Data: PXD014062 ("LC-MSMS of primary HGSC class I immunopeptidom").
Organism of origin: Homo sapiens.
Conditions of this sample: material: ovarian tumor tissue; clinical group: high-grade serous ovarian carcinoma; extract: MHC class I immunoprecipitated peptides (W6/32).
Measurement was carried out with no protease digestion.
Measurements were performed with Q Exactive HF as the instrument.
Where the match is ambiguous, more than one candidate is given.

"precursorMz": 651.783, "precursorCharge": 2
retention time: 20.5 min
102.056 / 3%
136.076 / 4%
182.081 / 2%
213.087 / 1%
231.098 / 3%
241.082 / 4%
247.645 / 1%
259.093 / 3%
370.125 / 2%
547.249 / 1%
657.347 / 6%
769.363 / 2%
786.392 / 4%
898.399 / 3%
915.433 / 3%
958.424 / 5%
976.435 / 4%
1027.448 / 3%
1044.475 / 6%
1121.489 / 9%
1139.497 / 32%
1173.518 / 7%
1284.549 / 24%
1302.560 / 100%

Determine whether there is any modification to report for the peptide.
No, none to report.

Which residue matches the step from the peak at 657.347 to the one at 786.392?
The gap amounts to 129.045; the matching residue is glutamate (E) at residue mass 129.043.

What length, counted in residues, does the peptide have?
9 residues in total.

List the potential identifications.
EEEEERRYY, 0.99

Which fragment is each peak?
ion	m/z
a_1	102.056
immonium Y	136.076
y_1	182.081
a_2	231.098
b_2-H2O	241.082
b_2	259.093
b_3-H2O	370.125
y_4	657.347
y_5-NH3	769.363
y_5	786.392
y_6-NH3	898.399
y_6	915.433
b_7	958.424
y_7-NH3	1027.448
y_7	1044.475
b_8	1121.489
y_8	1173.518
parent	1302.560

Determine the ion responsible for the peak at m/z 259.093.
For m/z 259.093, the assignment is b_2: the first 2 residues (EE), charge 1+.

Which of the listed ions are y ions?
y1, y4, y5, y6, y7 and y8.

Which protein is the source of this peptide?
Protein unc-93 homolog B1 (UNC93B1, Q9H1C4), residues 45 to 53.